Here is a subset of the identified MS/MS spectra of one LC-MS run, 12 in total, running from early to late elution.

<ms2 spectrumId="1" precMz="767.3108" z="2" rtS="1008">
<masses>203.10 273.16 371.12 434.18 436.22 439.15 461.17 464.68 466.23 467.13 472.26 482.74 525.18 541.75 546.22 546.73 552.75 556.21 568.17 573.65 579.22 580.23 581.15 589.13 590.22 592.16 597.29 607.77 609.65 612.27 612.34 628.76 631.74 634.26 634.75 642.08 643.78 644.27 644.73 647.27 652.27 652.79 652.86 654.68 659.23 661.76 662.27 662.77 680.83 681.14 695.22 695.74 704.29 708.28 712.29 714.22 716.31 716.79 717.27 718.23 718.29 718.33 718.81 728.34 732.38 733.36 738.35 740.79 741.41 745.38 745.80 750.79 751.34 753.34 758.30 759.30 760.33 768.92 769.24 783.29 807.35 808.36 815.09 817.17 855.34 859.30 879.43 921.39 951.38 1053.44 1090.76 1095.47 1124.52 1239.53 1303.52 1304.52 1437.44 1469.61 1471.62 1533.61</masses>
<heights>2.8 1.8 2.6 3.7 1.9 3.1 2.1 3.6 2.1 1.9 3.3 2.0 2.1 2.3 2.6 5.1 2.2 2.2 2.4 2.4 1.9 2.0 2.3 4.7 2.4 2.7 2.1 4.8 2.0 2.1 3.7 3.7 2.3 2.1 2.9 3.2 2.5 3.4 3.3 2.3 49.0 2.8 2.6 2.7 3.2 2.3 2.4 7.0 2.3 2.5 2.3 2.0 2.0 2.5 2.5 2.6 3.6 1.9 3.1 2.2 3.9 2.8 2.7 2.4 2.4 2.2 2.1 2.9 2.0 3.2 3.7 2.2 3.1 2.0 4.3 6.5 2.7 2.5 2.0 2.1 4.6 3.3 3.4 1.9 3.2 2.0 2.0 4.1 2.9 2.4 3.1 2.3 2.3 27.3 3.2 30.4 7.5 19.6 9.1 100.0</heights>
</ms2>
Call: TEPDHM(+15.99)MLEGDDK (prob. 0.90)
Backbone bonds with an ion: 6 of 12
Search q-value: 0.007
Observed mass: 1532.607 Da
Labelled peaks:
ion	m/z
a2	203.10
y4	434.18
y9 2+	546.22
b5	580.23
y11 2+	652.27
y12-NH3 2+	708.28
y12 2+	716.79
parent-H2O 2+	758.30
y7	807.35
y11-CH4SO	1239.53
y11	1303.52
parent	1533.61

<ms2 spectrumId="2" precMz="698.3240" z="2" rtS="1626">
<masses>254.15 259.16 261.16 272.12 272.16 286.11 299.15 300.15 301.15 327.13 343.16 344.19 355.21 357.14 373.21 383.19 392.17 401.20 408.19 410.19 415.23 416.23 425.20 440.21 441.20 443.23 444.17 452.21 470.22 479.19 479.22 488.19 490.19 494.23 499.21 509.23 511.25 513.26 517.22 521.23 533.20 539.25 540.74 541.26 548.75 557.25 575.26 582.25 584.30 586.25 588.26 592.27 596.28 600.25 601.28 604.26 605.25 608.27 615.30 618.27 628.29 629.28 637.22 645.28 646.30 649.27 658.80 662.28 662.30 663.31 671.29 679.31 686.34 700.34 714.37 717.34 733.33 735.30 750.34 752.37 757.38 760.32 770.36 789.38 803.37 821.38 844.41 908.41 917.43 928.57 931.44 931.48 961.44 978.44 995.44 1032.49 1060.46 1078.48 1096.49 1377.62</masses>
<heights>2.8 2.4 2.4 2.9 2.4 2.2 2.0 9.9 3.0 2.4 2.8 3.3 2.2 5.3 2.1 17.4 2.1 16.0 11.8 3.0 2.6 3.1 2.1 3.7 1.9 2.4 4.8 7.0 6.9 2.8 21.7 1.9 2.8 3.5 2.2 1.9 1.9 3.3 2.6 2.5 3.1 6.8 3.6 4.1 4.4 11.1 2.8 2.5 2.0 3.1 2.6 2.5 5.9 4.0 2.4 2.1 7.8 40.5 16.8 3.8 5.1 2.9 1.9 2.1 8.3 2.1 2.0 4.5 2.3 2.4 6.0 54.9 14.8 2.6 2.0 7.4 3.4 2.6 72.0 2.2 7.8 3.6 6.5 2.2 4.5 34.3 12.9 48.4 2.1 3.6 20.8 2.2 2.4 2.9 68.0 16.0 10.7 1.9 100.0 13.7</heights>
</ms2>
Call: DAITSSAAAEAM(+15.99)NK (prob. 0.99)
Backbone bonds with an ion: 10 of 13
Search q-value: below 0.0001
Observed mass: 1394.633 Da
Labelled peaks:
ion	m/z
y2	261.16
int AAE	272.12
a3	272.16
b3	300.15
int SAAA	301.15
int AAAE	343.16
y3-CH4SO	344.19
b4-H2O	383.19
b4	401.20
y3	408.19
y4-CH4SO	415.23
b5-H2O	470.22
y4	479.22
y11 2+	548.75
b6-H2O	557.25
b6	575.26
y12-H2O 2+	596.28
y5	608.27
b7-H2O	628.29
b7	646.30
y6-NH3	662.28
y6	679.31
y7-CH4SO	686.34
b8	717.34
y7	750.34
y8-CH4SO	757.38
b9-H2O	770.36
y8-H2O	803.37
y8	821.38
y9-CH4SO	844.41
y9	908.41
b10	917.43
y10-CH4SO	931.44
y10	995.44
y11-CH4SO	1032.49
y11-H2O	1078.48
y11	1096.49

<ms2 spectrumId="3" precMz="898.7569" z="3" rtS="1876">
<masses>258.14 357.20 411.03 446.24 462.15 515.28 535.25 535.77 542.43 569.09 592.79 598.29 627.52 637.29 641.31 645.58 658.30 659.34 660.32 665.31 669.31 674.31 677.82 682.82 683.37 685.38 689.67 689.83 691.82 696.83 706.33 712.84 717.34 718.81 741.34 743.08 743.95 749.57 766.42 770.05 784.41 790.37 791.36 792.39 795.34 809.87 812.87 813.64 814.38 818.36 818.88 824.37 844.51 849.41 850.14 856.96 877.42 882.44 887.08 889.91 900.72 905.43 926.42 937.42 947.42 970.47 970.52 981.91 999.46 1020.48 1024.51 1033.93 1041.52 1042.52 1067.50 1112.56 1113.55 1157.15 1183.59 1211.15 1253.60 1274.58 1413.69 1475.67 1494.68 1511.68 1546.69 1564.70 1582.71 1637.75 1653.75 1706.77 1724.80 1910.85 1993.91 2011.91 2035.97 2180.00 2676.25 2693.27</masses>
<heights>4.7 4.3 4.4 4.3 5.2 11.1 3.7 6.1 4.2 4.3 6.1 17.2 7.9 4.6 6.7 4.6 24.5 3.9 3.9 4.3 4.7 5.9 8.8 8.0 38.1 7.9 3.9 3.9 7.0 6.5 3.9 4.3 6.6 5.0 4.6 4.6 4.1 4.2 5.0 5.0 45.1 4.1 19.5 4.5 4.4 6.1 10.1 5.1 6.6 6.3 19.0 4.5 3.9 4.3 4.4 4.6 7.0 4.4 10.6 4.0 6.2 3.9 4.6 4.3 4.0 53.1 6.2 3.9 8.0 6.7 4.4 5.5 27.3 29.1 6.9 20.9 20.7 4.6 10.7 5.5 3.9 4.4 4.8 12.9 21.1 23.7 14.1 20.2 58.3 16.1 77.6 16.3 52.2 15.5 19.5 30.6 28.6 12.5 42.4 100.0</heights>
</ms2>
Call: TESKPDPPPSSASTEAAAADTPAPAAEK (prob. 0.90)
Backbone bonds with an ion: 11 of 27
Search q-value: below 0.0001
Observed mass: 2693.249 Da
Labelled peaks:
ion	m/z
y5 2+	258.14
y5	515.28
b13 2+	641.31
b6	658.30
b14-H2O 2+	682.82
y7	683.37
b14 2+	691.82
y8-H2O	766.42
y8	784.41
b17-H2O 2+	818.36
b17-NH3 2+	818.88
y9-NH3	882.44
b19-NH3 2+	889.91
b20-NH3 2+	947.42
y10	970.47
y11-NH3	1024.51
y11	1041.52
y11 M+1	1042.52
y23-H2O 2+	1067.50
y12	1112.56
y13	1183.59
b27 2+	1274.58
y15	1413.69
b15-NH3	1494.68
b15	1511.68
b16-H2O	1564.70
b16	1582.71
b17	1653.75
b18-H2O	1706.77
b18	1724.80
b20	1910.85
b21-H2O	1993.91
b21	2011.91
b23	2180.00

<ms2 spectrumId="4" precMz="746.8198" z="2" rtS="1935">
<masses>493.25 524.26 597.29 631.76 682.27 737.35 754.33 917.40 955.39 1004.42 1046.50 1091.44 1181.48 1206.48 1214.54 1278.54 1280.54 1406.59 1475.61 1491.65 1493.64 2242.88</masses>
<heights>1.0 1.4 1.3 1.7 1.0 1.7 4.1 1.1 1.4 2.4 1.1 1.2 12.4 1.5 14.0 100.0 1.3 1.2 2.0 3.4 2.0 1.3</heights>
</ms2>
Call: DVPPENEDFM(+15.99)QR (prob. 0.90)
Backbone bonds with an ion: 4 of 11
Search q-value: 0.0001
Observed mass: 1491.625 Da
Labelled peaks:
ion	m/z
y4	597.29
int PPENED	682.27
y7	955.39
y9	1181.48
y10-CH4SO	1214.54
y10	1278.54

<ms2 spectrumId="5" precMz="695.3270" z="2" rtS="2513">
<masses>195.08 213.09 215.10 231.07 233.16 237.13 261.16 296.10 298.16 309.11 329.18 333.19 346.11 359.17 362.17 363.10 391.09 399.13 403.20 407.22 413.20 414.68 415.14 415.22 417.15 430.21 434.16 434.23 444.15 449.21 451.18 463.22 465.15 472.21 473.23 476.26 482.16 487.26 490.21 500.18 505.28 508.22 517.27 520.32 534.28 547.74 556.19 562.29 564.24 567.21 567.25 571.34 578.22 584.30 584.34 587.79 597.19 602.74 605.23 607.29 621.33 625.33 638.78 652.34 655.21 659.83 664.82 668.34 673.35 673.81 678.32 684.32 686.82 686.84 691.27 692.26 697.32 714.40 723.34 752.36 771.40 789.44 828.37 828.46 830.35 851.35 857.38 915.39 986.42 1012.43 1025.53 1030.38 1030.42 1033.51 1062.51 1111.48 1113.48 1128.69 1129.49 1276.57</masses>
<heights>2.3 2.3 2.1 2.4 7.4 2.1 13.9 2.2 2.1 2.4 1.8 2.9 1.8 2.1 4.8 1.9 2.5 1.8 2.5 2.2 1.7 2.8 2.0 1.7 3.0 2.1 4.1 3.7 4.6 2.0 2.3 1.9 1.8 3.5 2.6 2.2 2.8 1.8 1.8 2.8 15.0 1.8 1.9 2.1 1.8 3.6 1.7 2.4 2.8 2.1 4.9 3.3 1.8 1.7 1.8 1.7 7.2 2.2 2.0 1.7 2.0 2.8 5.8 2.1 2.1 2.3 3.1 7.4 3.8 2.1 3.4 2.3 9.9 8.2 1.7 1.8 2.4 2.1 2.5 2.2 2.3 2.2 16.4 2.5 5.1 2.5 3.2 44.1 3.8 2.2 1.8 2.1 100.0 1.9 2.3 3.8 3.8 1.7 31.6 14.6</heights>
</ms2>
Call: IFVDSC(+57.02)YATASR (prob. 0.99)
Backbone bonds with an ion: 9 of 11
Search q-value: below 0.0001
Observed mass: 1388.639 Da
Labelled peaks:
ion	m/z
a2	233.16
b2	261.16
y3	333.19
int FVD	362.17
int DSC(+57.02)	363.10
y7 2+	414.68
y4	434.23
y5-H2O	487.26
y5	505.28
b5	562.29
y11 2+	638.78
y6	668.34
parent-NH3 2+	686.82
y7	828.37
y8	915.39
y9-H2O	1012.43
y9	1030.42
y10-H2O	1111.48
y10	1129.49
y11	1276.57

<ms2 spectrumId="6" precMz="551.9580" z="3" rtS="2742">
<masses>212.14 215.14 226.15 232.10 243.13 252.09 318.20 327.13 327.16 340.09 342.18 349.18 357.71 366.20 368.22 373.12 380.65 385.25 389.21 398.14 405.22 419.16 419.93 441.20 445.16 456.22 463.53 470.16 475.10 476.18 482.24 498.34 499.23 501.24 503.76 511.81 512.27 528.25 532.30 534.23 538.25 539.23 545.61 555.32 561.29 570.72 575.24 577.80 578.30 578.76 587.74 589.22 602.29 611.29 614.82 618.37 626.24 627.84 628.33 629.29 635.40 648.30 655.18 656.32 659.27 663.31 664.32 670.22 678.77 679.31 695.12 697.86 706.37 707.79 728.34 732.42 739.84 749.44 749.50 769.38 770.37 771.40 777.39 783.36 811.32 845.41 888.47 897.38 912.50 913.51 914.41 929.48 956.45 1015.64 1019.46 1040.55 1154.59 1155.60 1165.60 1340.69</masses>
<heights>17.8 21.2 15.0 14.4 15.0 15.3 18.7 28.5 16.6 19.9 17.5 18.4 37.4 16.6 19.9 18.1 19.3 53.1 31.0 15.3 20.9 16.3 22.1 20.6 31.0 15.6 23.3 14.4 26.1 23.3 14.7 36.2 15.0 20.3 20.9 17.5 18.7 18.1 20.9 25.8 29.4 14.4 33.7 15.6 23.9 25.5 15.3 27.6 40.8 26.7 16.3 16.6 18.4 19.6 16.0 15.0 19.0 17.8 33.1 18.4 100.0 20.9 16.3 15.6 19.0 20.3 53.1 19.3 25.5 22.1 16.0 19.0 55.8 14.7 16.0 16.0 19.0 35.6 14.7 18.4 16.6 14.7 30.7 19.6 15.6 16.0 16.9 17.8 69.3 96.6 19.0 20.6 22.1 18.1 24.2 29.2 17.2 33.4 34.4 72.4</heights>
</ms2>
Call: LEASVNQYNHIPLR (prob. 0.99)
Backbone bonds with an ion: 9 of 13
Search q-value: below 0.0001
Observed mass: 1652.852 Da
Labelled peaks:
ion	m/z
a2	215.14
b2	243.13
y5 2+	318.20
y3-NH3	368.22
y3	385.25
y4	498.34
y8-NH3 2+	512.27
int YNHI	528.25
y9 2+	577.80
b10 2+	578.76
y5-NH3	618.37
y5	635.40
y12-NH3 2+	697.86
y12 2+	706.37
y6-NH3	732.42
y6	749.44
y7	912.50
b9	1019.46
y8	1040.55
y9	1154.59
y11	1340.69

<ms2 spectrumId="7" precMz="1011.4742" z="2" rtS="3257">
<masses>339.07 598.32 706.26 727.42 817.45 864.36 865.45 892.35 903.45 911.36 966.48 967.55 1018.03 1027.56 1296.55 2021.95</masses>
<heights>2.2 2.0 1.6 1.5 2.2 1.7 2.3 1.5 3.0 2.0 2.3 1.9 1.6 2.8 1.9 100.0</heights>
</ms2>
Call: GC(+57.02)GSC(+57.02)LAWYLQKPGEAPK (prob. 0.90)
Backbone bonds with an ion: 5 of 17
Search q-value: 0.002
Observed mass: 2020.934 Da
Labelled peaks:
ion	m/z
y6	598.32
b7	706.26
y15-H2O 2+	865.45
b8	892.35
y9	967.55
b11	1296.55
parent	2021.95

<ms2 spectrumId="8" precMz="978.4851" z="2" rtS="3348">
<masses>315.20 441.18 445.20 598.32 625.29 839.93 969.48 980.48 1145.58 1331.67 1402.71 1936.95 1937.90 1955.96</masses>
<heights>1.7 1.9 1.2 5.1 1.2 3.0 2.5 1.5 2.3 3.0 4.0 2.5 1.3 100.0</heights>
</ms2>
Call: YNYLAWYQQKPGEAPK (prob. 0.90)
Backbone bonds with an ion: 7 of 15
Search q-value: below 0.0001
Observed mass: 1954.956 Da
Labelled peaks:
ion	m/z
y3	315.20
b3	441.18
y6	598.32
b5	625.29
y14 2+	839.93
parent-H2O 2+	969.48
y10	1145.58
y11	1331.67
y12	1402.71
parent	1955.96

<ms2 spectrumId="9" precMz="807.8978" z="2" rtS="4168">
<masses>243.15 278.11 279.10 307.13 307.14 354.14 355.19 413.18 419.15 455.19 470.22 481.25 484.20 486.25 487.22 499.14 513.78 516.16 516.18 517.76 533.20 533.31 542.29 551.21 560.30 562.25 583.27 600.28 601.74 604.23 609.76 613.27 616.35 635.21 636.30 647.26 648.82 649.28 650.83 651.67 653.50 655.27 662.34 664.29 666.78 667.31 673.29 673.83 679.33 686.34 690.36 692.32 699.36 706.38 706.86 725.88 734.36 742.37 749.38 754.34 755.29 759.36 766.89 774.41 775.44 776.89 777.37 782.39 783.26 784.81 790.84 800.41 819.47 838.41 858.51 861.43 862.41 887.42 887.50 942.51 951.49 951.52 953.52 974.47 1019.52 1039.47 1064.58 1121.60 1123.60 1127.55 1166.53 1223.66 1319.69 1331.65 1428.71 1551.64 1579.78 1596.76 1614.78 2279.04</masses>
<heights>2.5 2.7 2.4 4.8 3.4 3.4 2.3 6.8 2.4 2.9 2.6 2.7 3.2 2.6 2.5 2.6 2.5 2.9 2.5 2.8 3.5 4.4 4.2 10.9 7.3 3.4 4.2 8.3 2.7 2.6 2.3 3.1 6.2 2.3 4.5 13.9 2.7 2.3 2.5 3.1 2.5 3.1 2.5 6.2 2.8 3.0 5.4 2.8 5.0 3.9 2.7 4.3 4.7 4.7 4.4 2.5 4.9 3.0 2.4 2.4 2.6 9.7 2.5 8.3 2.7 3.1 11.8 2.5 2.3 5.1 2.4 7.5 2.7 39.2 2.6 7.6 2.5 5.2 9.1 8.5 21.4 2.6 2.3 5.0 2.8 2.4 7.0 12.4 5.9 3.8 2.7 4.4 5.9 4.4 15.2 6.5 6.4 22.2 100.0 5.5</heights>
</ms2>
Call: DYNTGLIGTM(+15.99)LIC(+57.02)K (prob. 0.99)
Backbone bonds with an ion: 7 of 13
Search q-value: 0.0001
Observed mass: 1613.781 Da
Labelled peaks:
ion	m/z
b2	279.10
y2	307.14
b5-H2O	533.20
y4	533.31
b5	551.21
y5-CH4SO	616.35
a6	636.30
b6-NH3	647.26
b6	664.29
a7	749.38
b7-H2O	759.36
y7-CH4SO	774.41
b7	777.37
y7	838.41
y8-CH4SO	887.50
y8	951.49
y9	1064.58
y10	1121.60
parent	1614.78

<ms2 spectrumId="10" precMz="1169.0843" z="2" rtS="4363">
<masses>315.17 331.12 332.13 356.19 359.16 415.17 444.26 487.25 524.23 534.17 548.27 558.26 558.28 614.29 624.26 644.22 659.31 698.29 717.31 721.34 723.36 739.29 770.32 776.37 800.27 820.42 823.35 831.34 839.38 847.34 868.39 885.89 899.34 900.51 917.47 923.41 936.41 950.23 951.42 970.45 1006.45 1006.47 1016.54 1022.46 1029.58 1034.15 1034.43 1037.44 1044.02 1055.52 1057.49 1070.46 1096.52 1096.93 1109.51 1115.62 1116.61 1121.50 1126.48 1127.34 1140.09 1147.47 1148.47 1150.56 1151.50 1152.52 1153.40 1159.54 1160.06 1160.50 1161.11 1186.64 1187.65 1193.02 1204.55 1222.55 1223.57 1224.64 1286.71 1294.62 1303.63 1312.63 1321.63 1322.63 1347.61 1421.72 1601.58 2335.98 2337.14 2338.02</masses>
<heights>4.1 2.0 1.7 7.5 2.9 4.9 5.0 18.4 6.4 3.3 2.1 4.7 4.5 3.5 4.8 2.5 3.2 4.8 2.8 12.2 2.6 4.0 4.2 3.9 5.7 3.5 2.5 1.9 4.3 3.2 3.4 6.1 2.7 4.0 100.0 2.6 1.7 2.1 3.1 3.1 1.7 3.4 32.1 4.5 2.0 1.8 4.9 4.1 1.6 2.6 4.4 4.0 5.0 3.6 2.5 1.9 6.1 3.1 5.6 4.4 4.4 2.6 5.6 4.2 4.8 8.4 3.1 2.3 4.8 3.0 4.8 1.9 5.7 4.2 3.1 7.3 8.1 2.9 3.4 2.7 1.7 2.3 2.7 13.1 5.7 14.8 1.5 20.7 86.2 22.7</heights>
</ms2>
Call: NLQSDTEYTVAVVPVYAPGEGK (prob. 0.99)
Backbone bonds with an ion: 13 of 21
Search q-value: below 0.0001
Observed mass: 2336.154 Da
Labelled peaks:
ion	m/z
y3-H2O	315.17
int QSD	331.12
b3	356.19
y5	487.25
b5	558.26
y6	558.28
b6	659.31
y7	721.34
b7-H2O	770.32
y8	820.42
y9	917.47
a8	923.41
b8	951.42
y10	1016.54
b9-H2O	1034.43
y20 2+	1055.52
y11	1115.62
b10	1151.50
parent-H2O 2+	1160.06
y12	1186.64
b11-H2O	1204.55
b11	1222.55
b12-H2O	1303.63
b12	1321.63
parent	2337.14

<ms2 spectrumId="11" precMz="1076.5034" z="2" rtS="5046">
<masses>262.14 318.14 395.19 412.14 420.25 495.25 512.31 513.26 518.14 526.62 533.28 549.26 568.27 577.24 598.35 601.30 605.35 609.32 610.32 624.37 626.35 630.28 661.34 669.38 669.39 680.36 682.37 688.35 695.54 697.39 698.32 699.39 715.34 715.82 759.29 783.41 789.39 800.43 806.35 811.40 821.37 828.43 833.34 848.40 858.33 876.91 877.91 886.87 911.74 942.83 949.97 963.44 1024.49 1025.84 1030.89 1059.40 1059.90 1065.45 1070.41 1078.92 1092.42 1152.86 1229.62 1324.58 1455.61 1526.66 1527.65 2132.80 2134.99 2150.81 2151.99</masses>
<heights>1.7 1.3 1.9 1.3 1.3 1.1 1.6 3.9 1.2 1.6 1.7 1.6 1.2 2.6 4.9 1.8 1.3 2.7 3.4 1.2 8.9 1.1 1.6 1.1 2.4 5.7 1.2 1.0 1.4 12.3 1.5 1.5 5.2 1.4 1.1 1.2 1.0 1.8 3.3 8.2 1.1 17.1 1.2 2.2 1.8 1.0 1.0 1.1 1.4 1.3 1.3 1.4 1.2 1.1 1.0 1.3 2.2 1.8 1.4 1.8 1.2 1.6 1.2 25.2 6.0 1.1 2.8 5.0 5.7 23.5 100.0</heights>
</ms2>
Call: NIGDLLAMPYGC(+57.02)GEQNMLR (prob. 0.90)
Backbone bonds with an ion: 7 of 18
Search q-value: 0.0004
Observed mass: 2150.992 Da
Labelled peaks:
ion	m/z
b5-H2O	495.25
b5	513.26
y4	533.28
a6	598.35
b6-NH3	609.32
b6	626.35
y5	661.34
a7	669.39
b7-NH3	680.36
b7	697.39
a8	800.43
b8-NH3	811.40
b8	828.43
y15 2+	876.91
y11	1324.58
y12	1455.61
y13	1526.66
parent	2151.99

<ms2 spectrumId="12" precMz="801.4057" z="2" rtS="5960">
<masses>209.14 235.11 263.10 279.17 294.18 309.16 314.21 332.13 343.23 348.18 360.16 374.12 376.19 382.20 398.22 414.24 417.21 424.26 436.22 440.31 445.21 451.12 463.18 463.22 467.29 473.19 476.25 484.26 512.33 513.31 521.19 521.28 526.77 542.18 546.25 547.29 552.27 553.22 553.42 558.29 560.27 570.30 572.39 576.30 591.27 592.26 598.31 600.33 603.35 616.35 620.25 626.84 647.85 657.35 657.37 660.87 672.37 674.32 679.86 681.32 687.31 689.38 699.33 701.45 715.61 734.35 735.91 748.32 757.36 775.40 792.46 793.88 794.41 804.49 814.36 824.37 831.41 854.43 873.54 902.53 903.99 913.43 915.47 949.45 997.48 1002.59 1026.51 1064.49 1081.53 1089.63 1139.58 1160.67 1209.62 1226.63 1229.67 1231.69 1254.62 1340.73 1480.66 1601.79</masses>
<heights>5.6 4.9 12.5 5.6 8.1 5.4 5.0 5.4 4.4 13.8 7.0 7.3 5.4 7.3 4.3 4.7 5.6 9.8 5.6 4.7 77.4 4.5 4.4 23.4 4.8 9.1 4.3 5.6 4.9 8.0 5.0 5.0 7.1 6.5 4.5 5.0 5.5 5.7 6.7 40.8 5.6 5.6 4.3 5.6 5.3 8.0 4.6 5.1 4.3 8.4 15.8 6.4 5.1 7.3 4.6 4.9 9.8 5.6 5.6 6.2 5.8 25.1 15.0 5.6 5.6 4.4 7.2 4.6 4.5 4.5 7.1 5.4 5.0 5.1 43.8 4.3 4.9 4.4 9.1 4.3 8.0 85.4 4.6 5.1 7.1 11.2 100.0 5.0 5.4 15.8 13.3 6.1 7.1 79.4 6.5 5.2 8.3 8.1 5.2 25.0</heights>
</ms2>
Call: DFISILVDEEFFK (prob. 0.99)
Backbone bonds with an ion: 9 of 12
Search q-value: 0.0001
Observed mass: 1600.797 Da
Labelled peaks:
ion	m/z
a2	235.11
b2	263.10
y2	294.18
int DEE	374.12
b3	376.19
b4-H2O	445.21
b4	463.22
int VDEE	473.19
int DEEF	521.19
y4-H2O	552.27
b5-H2O	558.29
y4	570.30
b5	576.30
y5-H2O	681.32
b6	689.38
y5	699.33
y6	814.36
y7	913.43
y8	1026.51
y9	1139.58
y10	1226.63
Likely also present: LSVAAASETSLNVVLK [z=2] - b6 513.31, b7 600.33, y8 873.54, y12 1231.69

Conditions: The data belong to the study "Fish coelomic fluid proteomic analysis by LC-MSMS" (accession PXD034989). Digest: trypsin. Acquired on timsTOF Pro.